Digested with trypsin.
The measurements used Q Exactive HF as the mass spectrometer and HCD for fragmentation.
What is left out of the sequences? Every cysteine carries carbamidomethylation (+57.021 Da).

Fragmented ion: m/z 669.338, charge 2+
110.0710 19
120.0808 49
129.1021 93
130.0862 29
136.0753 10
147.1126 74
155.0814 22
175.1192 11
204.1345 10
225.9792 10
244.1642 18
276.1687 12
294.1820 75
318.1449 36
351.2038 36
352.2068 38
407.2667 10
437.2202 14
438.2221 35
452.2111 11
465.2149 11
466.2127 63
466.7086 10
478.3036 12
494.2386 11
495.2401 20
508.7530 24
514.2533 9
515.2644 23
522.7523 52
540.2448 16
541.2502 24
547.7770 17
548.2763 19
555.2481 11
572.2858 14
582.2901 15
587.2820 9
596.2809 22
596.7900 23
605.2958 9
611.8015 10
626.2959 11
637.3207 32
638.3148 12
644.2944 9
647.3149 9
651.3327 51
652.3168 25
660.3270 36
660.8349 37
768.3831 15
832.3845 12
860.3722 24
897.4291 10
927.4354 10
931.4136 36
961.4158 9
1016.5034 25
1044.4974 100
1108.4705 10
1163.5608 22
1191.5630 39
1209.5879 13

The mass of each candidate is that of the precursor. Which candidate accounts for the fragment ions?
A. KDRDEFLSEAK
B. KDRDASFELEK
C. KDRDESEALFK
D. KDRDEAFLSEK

Choose C, KDRDESEALFK.

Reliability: firm, 99%
Assignments:
- 1044.4974: b9
- 129.1021: y1-H2O
- 294.1820: y2
- 147.1126: y1
- 466.2127: b8^2+
- 522.7523: b9^2+
- 120.0808: imm(F)
- 1191.5630: b10
- 660.8349: precursor-NH3^2+
- 931.4136: b8
- 660.3270: precursor-H2O^2+
- 130.0862: y1-NH3
- 1016.5034: a9
- 860.3722: b7
- 515.2644: b4
- 596.2809: b10^2+
- 548.2763: y9^2+ iso1
- 547.7770: y9^2+
- 1209.5879: y10
- 276.1687: y2-H2O
- 832.3845: a7
- 478.3036: y4
- 626.2959: b5-H2O
- 407.2667: y3
- 587.2820: b10-H2O^2+
- 605.2958: y10^2+
- 644.2944: b5